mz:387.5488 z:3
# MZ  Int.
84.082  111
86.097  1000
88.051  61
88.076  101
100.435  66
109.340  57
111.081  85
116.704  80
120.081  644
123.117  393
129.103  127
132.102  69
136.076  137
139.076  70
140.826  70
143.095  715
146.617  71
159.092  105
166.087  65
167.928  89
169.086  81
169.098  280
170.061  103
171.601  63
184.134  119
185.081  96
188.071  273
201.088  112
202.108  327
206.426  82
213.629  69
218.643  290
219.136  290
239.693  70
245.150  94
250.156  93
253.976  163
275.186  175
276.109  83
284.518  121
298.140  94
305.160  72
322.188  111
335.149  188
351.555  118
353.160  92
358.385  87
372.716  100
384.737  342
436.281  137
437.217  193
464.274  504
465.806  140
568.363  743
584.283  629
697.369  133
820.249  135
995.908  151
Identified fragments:
166.087  y1 +F
322.188  y2 +R
437.217  y3 +D
584.283  y4 +F
697.369  y5 +I
464.274  b4
305.160  y2-NH3
139.076  b2-NH3++
436.281  a4
86.097  L/I immonium
120.081  F immonium
What it could be:
* HRAVIFDRF, secure
Chemical formula: C54H81N17O12
Theoretical neutral mass: 1159.6251 Da
Error: -0.4 ppm
Explained intensity: 32%
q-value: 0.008
Source protein: Prohibitin 1 (PHB1, P35232)
Location: 34-42
Protein's organism: Homo sapiens
Order taken from the database: H1-V4

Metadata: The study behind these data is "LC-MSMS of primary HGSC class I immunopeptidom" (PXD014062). The sample originates from Homo sapiens. Tumor homogenized in CHAPS lysis buffer; MHC class I peptides immunoprecipitated with W6/32 antibody beads, dried; nano-LC C18 56-min gradient on Q Exactive HF, data-dependent top-20 MS/MS. Sample details: material: ovarian tumor tissue; clinical group: high-grade serous ovarian carcinoma; extract: MHC class I immunoprecipitated peptides (W6/32). Data were acquired on peptides that had not been treated with a protease. Instrument: Q Exactive HF.